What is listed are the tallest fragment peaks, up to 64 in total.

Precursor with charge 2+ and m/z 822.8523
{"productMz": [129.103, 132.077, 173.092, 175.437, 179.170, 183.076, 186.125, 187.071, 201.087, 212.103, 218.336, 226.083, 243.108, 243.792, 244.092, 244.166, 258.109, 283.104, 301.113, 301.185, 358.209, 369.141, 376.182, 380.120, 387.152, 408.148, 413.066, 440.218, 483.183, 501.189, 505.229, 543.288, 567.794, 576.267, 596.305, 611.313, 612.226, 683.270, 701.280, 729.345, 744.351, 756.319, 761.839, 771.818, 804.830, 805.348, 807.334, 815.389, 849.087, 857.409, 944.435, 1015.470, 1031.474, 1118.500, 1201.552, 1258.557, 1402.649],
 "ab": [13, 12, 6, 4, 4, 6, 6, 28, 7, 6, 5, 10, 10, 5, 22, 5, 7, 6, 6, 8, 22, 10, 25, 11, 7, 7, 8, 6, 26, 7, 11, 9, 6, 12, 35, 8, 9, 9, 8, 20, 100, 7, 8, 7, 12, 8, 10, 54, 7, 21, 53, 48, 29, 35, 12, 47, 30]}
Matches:
  EAGEGGEAEAPAAEGGKD | 0.99
Calculated monoisotopic mass: 1643.6911 Da | Error: -0.6 ppm | Explained intensity: 58% | Cleavages seen: 12 of 17 | Protein's organism: Homo sapiens
Ions assigned: 173.092 (a2+); 183.076 (b2-H2O+); 186.125 (internal GK); 187.071 (internal GE); 201.087 (b2+); 226.083 (internal GEG-H2O); 244.092 (internal GEG); 258.109 (b3+); 301.113 (internal GEGG); 369.141 (b4-H2O+); 376.182 (y4+); 387.152 (b4+); 483.183 (b6-H2O+); 501.189 (b6+); 505.229 (y5+); 576.267 (y6+); 612.226 (b7-H2O+); 683.270 (b8-H2O+); 701.280 (b8+); 744.351 (y8+); 815.389 (y9+); 944.435 (y10+); 1015.470 (y11+); 1201.552 (y13+); 1258.557 (y14+)

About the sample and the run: Sample from Homo sapiens. Sample details: run type: fraction series; strain: MHCC97H; material: cells; health: hepatocellular carcinoma; method: Q Exactive, data-dependent LC-MS/MS; fraction: fraction 16. Fragmentation | HCD.